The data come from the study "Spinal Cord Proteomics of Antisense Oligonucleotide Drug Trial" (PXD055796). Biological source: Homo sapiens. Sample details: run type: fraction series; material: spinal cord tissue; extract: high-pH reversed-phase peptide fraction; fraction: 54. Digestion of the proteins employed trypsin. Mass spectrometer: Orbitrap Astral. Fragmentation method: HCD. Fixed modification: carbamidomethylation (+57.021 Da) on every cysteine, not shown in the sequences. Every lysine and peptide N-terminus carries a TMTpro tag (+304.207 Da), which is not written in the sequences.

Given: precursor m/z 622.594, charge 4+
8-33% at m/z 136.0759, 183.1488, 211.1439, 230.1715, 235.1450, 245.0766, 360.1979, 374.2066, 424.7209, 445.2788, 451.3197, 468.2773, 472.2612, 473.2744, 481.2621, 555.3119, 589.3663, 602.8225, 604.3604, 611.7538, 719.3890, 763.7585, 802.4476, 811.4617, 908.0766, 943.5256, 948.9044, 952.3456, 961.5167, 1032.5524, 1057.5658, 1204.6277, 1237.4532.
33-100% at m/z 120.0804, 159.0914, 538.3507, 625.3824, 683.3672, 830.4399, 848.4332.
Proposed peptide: YSQFINFPIYVWSSK (confident, 99%)
Modified residues: only the fixed ones
Elemental formula: C109[13C]14H177N21[15N]4O29
Calculated monoisotopic mass: 2486.3495 Da
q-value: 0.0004
Protein match: Endoplasmin (HSP90B1, P14625)
Taxon: Homo sapiens
Assignments: {"120.0804": "immonium F", "136.0759": "immonium Y", "159.0914": "immonium W", "183.1488": "int. PI-CO", "211.1439": "int. PI", "374.2066": "int. PIY", "451.3197": "y1", "468.2773": "b1", "473.2744": "int. PIYV", "538.3507": "y2", "555.3119": "b2", "625.3824": "y3", "683.3672": "b3", "811.4617": "y4", "830.4399": "b4", "943.5256": "b5", "1057.5658": "b6", "1204.6277": "b7"}